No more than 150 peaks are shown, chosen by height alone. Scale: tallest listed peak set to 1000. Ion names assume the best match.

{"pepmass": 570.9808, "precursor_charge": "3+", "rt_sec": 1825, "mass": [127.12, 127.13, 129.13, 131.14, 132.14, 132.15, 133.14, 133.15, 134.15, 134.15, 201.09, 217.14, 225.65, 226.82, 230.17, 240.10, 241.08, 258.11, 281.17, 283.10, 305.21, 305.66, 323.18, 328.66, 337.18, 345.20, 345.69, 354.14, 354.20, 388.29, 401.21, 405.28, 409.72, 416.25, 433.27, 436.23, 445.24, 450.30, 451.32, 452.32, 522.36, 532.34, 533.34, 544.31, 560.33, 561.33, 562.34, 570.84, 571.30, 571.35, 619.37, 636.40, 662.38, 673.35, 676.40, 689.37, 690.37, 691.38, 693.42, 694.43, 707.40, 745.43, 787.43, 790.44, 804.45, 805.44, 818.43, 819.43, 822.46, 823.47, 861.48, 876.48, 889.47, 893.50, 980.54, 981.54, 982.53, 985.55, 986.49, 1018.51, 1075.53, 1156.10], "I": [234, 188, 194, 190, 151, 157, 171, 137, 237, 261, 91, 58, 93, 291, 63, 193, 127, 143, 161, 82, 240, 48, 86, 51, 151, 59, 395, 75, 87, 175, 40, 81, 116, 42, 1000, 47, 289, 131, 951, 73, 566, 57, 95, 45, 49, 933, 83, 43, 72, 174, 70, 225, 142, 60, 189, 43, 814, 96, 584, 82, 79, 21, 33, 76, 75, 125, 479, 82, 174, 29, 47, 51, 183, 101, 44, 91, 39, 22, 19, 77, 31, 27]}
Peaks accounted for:
* 451.32 = y1
* 522.36 = y2
* 636.40 = y3
* 693.42 = y4
* 822.46 = y5
* 893.50 = y6
* 433.27 = b1
* 561.33 = b2
* 690.37 = b3
* 818.43 = b4
* 889.47 = b5
* 1018.51 = b6
* 1075.53 = b7
* 619.37 = y3-NH3
* 676.40 = y4-NH3
* 804.45 = y5-H2O
* 805.44 = y5-NH3
* 876.48 = y6-NH3
* 544.31 = b2-NH3
* 673.35 = b3-NH3
* 405.28 = a1
* 533.34 = a2
* 662.38 = a3
* 790.44 = a4
* 861.48 = a5
* 201.09 = int AE
* 240.10 = int QE-H2O
* 258.11 = int QE
* 305.21 = intact tag
* 127.12 = reporter ion
* 127.13 = reporter ion
* 129.13 = reporter ion
* 131.14 = reporter ion
* 132.14 = reporter ion
* 132.15 = reporter ion
* 133.14 = reporter ion
* 133.15 = reporter ion
* 134.15 = reporter ion
* 134.15 = reporter ion
* 452.32 = y1 isotope
* 562.34 = b2 isotope
* 691.38 = b3 isotope
* 694.43 = y4 isotope
* 819.43 = b4 isotope
* 823.47 = y5 isotope
Assignment: (+304.21)-QQEQAEGNAK(+304.21) (prob. 99%)
Modified residues: a TMTpro tag on the N-terminus and a TMTpro tag on K10
Formula: C59[13C]14H121N17[15N]4O25
Error: +0.7 ppm
Intensity explained: 75%
Backbone bonds with an ion: 9 of 9
Protein match: Peptidyl-prolyl cis-trans isomerase (fkpA, Q6MK44)
Observed mass: 1709.921 Da
Stretches of unproven order: none

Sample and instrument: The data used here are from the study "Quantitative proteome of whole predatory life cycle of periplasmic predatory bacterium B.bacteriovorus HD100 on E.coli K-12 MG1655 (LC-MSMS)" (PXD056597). The sample was obtained from Bdellovibrio bacteriovorus HD100. Proteolysis was carried out with trypsin. Note that the instrument was Orbitrap Fusion Lumos.